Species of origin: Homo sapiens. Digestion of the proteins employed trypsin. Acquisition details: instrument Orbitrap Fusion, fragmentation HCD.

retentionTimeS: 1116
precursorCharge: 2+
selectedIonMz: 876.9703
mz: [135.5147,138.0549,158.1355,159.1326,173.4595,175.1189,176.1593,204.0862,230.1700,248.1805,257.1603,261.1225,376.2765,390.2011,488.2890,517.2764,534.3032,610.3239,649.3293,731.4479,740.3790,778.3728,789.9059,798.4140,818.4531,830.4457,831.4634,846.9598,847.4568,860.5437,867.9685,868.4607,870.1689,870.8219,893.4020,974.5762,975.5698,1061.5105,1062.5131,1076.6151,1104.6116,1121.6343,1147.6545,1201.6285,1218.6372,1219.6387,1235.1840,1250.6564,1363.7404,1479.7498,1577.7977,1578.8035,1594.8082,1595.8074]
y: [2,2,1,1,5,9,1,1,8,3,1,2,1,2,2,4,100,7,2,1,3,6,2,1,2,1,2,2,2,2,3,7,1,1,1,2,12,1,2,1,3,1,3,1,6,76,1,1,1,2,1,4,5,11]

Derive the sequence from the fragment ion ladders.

The 2+ precursor at m/z 876.9703 corresponds to a neutral mass of 1751.926 Da.

Stepping through the y ions from the C-terminus, beginning from water plus a proton (19.018):
y1 175.1189: +156.1011 = R
y ion 534.3032: +359.1843 = an open gap
y ion 649.3293: +115.0261 = D
y ion 778.3728: +129.0435 = E
y ion 893.4020: +115.0292 = D
y ion 1250.6564: +357.2544 = K(+229.16)
y ion 1363.7404: +113.0840 = L/I
Delta mass, final y ion to intact peptide (MH+): 389.19 = C(+57.02) with the terminal +229.16

b series, reading in from the N-terminus, initial value a proton (1.007):
b1 390.2011: +389.1938 = C(+57.02) with the terminal +229.16
b3 860.5437: +470.3426 = a gap that fits K(+229.16) + L/I (order open)
b4 975.5698: +115.0261 = D
b5 1104.6116: +129.0418 = E
b6 1219.6387: +115.0271 = D
b8 1479.7498: +260.1111 = a gap that fits L/I + M(+15.99), or P + Y (order open)
(MH+ - H2O) less the final b ion: 255.17 = a gap that fits R + V (order open)

Given the precursor mass, the b ion at 1479.7498 and the y ion at 175.1189 break bonds that are 99.07 apart: V

Sequence with mass gaps: (tmt)-C(cam)LK(tmt)DED{260.1111}VR. I and L are not distinguished.

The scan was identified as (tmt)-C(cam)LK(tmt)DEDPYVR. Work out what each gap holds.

- PY: calculated 260.116, observed 260.1111
Whole peptide: calculated 1751.928 Da, measured 1751.926.

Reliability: almost certain, 99%
Marked peaks: [(175.12, "y1"), (230.17, "intact tag"), (257.16, "y2-NH3"), (261.12, "int(PY)"), (390.20, "b1"), (517.28, "y4-NH3"), (534.30, "y4"), (610.32, "b6^2+"), (649.33, "y5"), (740.38, "b8^2+"), (778.37, "y6"), (860.54, "b3"), (867.97, "precursor-H2O^2+"), (868.46, "precursor-NH3^2+"), (893.40, "y7"), (975.57, "b4"), (1076.62, "a5"), (1104.61, "b5"), (1201.63, "b6-H2O"), (1219.64, "b6"), (1250.66, "y8"), (1363.74, "y9"), (1479.75, "b8")]